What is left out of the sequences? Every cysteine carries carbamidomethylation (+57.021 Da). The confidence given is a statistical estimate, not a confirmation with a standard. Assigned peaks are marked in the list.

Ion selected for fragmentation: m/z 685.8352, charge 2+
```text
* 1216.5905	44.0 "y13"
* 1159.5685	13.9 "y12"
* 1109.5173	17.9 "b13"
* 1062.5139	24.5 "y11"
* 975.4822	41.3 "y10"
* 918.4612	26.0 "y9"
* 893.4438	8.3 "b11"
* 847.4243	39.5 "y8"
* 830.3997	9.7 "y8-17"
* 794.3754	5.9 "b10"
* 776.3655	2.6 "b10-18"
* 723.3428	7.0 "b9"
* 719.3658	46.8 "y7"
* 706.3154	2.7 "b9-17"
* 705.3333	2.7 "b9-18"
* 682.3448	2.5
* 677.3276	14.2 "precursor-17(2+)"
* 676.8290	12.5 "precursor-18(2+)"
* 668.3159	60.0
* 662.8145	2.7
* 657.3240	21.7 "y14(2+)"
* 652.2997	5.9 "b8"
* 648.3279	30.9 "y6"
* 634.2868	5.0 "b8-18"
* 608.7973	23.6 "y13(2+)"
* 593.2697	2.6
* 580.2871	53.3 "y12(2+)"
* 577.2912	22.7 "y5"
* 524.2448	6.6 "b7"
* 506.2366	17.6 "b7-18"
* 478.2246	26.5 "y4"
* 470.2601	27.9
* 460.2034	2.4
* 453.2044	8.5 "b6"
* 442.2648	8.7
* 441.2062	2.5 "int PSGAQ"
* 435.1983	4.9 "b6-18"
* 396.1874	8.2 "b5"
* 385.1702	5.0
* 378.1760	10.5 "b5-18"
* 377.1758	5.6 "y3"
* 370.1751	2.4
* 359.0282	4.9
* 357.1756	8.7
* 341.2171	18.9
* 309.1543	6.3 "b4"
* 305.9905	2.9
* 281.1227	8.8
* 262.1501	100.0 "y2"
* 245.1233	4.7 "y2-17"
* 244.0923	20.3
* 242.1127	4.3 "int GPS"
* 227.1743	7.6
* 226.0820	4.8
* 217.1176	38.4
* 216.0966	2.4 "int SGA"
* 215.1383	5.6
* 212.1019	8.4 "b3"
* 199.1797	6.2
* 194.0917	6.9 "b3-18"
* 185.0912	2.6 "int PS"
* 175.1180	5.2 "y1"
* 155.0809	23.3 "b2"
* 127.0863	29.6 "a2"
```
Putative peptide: GPGPSGAQAAVTDSR (99%)
Precursor mass error: -2.0 ppm; Taxon: Homo sapiens; Precursor neutral mass: 1369.656 Da

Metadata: The biological source of the sample is Homo sapiens. Which fragmentation method? HCD.